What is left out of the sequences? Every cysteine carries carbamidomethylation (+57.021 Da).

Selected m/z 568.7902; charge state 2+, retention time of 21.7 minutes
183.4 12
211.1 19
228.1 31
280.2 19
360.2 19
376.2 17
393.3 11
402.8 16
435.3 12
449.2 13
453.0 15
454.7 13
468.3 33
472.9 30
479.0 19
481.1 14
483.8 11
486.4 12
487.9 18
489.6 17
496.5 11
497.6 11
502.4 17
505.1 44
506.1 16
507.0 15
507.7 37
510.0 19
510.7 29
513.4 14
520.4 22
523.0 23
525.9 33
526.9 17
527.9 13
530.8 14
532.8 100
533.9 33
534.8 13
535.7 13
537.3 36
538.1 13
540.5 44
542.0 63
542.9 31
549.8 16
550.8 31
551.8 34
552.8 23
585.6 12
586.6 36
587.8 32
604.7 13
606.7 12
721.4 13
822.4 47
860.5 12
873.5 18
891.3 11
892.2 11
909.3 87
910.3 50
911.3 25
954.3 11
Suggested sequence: VQSTDTTVTGK, probability 0.98
PTMs: none | Elemental formula: C46H81N13O20 | Precursor error: -5.5 ppm | Matched intensity: 20% | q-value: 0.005 | Protein: Uncharacterized protein (PP_4115, Q88FI1) | Taxon: Pseudomonas putida | Neutral mass: 1135.566 Da | Order not fixed by the main ion series: V1-Q2, D5-T6, T7-K11
Fragment annotation: 505.1 (y5), 721.4 (y7), 822.4 (y8), 909.3 (y9), 228.1 (b2), 211.1 (b2-NH3), 506.1 (y5 iso1), 910.3 (y9 iso1)

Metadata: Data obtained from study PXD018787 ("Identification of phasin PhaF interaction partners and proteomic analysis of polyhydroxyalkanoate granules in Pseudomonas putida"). Taxonomy: Pseudomonas putida KT2440. Sample details: strain: KT2440; material: PHA granules; medium: M63 nitrogen-limited minimal medium with 15 mM sodium octanoate; time: 24 hours; extract: glycerol gradient granule isolation. The peptides come from proteins digested with trypsin. The instrument was LTQ Orbitrap Velos, and the fragmentation method was CID. The fragment scans are low resolution (about ±0.5 m/z).